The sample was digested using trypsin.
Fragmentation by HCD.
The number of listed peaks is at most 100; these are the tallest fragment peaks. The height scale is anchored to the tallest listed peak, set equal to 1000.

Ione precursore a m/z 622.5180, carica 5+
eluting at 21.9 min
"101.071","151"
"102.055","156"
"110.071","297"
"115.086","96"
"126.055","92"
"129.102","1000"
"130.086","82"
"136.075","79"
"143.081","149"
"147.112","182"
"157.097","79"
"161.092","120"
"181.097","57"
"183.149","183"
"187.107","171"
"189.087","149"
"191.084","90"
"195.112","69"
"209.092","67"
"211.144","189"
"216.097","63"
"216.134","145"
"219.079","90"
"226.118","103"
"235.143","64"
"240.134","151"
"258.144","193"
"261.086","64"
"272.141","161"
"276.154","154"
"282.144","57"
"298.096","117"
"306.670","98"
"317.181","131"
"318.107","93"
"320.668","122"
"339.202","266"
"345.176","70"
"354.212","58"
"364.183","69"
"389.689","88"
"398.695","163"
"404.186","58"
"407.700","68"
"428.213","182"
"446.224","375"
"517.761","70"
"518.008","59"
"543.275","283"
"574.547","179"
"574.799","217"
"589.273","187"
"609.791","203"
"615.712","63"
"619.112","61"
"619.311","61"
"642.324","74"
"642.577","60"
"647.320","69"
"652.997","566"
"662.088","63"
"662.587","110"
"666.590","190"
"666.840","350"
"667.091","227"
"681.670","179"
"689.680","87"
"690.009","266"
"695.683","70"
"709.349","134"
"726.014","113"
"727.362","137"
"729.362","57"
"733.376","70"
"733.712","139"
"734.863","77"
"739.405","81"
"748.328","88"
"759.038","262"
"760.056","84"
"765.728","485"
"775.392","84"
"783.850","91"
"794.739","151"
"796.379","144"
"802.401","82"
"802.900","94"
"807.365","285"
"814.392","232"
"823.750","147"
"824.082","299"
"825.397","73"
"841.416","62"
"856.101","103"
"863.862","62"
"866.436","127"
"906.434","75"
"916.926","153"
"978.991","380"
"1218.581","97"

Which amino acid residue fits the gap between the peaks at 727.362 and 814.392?
The match is serine (S): gap 87.030, residue mass 87.032.

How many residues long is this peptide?
It contains 28 residues.

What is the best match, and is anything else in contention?
TSKEPPSSPLQPQKEQKPNTVGC[+57.0215]GKEEK, almost certain

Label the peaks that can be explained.
101.071 Q immonium; 102.055 E immonium; 129.102 y1-18; 130.086 y1-17; 147.112 y1; 157.097 VG internal; 161.092 a2; 183.149 PL-28 internal; 189.087 b2; 195.112 PP internal; 211.144 PL internal; 216.097 NT internal; 216.134 SK internal; 226.118 QP internal; 258.144 y2-18; 272.141 b5^2; 276.154 y2; 282.144 PPS internal; 317.181 b3; 320.668 b6^2; 339.202 PLQ internal; 345.176 SKE internal; 354.212 PQK internal; 364.183 b7^2; 398.695 b8-18^2; 404.186 y7^2; 407.700 b8^2; 428.213 b4-18; 446.224 b4; 543.275 b5; 609.791 y11^2; 619.112 precursor-17^5; 619.311 precursor-17^5+i; 652.997 y17^3; 695.683 y18^3; 709.349 b7-18; 727.362 b7; 729.362 y13-17^2; 733.376 y19^3; 733.712 y19^3+i; 739.405 PQKEQK internal; 765.728 y20^3; 794.739 y21^3; 796.379 b8-18; 807.365 y7; 814.392 b8; 823.750 y22^3; 824.082 y22^3+i; 856.101 y23^3; 866.436 y15^2; 906.434 y8; 978.991 y17^2; 1218.581 y11